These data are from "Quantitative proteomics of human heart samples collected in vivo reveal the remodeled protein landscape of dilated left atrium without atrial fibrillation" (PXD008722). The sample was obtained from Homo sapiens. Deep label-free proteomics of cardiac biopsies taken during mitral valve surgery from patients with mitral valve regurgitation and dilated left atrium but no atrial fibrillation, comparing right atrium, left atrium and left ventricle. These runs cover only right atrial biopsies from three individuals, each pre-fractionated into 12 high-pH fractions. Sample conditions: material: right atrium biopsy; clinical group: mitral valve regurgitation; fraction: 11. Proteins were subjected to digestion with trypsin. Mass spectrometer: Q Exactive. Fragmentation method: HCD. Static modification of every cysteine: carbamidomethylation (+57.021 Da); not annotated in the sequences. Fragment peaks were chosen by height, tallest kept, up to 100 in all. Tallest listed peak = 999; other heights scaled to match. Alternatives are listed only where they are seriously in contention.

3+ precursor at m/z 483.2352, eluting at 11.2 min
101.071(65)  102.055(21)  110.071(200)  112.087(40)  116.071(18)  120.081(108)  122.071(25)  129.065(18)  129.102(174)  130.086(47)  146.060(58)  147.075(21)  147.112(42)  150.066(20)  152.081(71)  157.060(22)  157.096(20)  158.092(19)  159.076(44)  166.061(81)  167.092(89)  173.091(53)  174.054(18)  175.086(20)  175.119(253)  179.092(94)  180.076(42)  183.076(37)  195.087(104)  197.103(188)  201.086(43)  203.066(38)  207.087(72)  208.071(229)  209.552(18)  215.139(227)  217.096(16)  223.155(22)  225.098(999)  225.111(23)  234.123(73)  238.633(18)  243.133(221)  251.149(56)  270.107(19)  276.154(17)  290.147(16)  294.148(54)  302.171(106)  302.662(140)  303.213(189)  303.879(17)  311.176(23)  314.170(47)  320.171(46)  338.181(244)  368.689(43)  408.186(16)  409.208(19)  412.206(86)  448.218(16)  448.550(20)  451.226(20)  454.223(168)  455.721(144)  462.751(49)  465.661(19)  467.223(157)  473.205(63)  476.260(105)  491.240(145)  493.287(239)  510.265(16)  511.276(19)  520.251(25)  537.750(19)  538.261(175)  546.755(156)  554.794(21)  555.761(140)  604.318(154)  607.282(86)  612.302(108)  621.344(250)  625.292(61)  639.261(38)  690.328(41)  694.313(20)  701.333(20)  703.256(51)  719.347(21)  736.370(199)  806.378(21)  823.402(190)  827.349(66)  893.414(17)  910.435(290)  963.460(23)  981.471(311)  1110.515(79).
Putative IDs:
1. SHLEASSDQW(+3.99)KR, good, 90%
Error: -1.0 ppm
Intensity explained: 77%
Neutral mass: 1446.684 Da
Residues whose order the peaks leave open: none
Interpreted peaks:
y1 +R: 175.119
y2 +K: 303.213
y3 +W(+3.99): 493.287
y4 +Q: 621.344
y4++: 311.176
y5 +D: 736.370
y5++: 368.689
y6 +S: 823.402
y6++: 412.206
y7 +S: 910.435
y7++: 455.721
y8 +A: 981.471
y8++: 491.240
y9 +E: 1110.515
y9++: 555.761
y10++ +L: 612.302
y11+++ +H: 454.223
b2 +SH: 225.098
b3 +L: 338.181
b4 +E: 467.223
b5 +A: 538.261
b6 +S: 625.292
b8 +SD: 827.349
y1-NH3: 158.092
y3-NH3: 476.260
y3-NH3++: 238.633
y4-NH3: 604.318
y4-NH3++: 302.662
y5-NH3: 719.347
y6-NH3: 806.378
y7-NH3: 893.414
y8-H2O: 963.460
y9-H2O++: 546.755
b2-H2O: 207.087
b3-H2O: 320.171
b4-H2O++: 225.111
b5-H2O: 520.251
b6-H2O: 607.282
b7-H2O: 694.313
a2: 197.103
a5: 510.265
internal AS: 159.076
internal EA-CO: 173.091
internal EA-H2O: 183.076
internal EA: 201.086
internal SD: 203.066
internal LE-CO: 215.139
internal HL-CO: 223.155
internal LE: 243.133
internal HL: 251.149
internal LEA: 314.170
internal HLEA: 451.226
imm. Q: 101.071
imm. E: 102.055
imm. H: 110.071
imm. R-NH3: 112.087